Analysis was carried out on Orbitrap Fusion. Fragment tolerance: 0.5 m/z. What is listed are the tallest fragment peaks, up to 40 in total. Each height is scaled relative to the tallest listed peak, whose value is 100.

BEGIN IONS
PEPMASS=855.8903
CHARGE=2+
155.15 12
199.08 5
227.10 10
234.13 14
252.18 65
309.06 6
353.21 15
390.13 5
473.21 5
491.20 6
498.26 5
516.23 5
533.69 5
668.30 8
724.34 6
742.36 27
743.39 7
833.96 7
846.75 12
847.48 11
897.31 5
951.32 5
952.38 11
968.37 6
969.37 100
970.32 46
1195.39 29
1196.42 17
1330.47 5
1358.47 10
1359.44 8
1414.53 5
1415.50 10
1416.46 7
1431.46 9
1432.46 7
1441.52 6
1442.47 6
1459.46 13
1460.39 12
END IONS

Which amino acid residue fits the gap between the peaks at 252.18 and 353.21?
Spacing 101.03 -> threonine (T), residue mass 101.05.

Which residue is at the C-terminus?
K (lysine).

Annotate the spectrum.
155.15 = y1 | 234.13 = y2-18 | 252.18 = y2 | 353.21 = y3 | 498.26 = y4-18 | 516.23 = y4 | 533.69 = b8(2+) | 668.30 = b5 | 724.34 = y6-18 | 742.36 = y6 | 743.39 = y6 M+1 | 846.75 = precursor-18(2+) | 951.32 = b7-18 | 952.38 = b7-17 | 969.37 = b7 | 970.32 = b7 M+1 | 1195.39 = b9 | 1196.42 = b9 M+1 | 1330.47 = a10 | 1358.47 = b10 | 1359.44 = b10 M+1 | 1441.52 = b11-18 | 1459.46 = b11 | 1460.39 = b11 M+1

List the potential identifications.
NR[Label:13C(6)15N(4)]EEEWDPEYTPK[Label:13C(6)15N(2)]
Confidence in the match: 0.99

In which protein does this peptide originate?
Thyroid hormone receptor-associated protein 3 (THRAP3, Q9Y2W1), residues 864 to 876.